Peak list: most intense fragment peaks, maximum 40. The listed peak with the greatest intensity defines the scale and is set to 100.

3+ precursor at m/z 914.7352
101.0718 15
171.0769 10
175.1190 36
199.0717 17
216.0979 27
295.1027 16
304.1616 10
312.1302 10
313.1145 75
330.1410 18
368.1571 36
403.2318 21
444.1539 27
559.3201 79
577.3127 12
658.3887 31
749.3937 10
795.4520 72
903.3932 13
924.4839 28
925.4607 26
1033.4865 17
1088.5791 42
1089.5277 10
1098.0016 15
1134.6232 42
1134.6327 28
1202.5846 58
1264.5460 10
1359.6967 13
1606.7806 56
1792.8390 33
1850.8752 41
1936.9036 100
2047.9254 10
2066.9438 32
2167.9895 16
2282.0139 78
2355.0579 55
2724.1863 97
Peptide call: QSNMSEESGGEGGDT(fo)NPLEHVGVVER
Assignment confidence: moderate
Measured neutral mass: 2741.184 Da
Ion assignments: {"101.0718": "a1", "175.1190": "y1", "199.0717": "b2-17", "216.0979": "b2", "304.1616": "y2", "312.1302": "b3-18", "313.1145": "b3-17", "330.1410": "b3", "403.2318": "y3", "444.1539": "b4-17", "559.3201": "y5", "658.3887": "y6", "795.4520": "y7", "924.4839": "y8", "1033.4865": "y20^2", "1098.0016": "y21^2", "1134.6232": "y10", "1359.6967": "y12-18", "1606.7806": "y15", "1792.8390": "y17", "1936.9036": "y19", "2047.9254": "y20-18", "2282.0139": "y22"}

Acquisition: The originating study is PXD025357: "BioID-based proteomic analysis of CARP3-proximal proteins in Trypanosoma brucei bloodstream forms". This sample is of Trypanosoma brucei origin. Experimental condition: material: cells; time: bloodstream form. Proteolytic enzyme: trypsin. For these measurements the instrument was Q Exactive. Processing: isotope clusters collapsed and converted to charge 1; other peaks left as measured.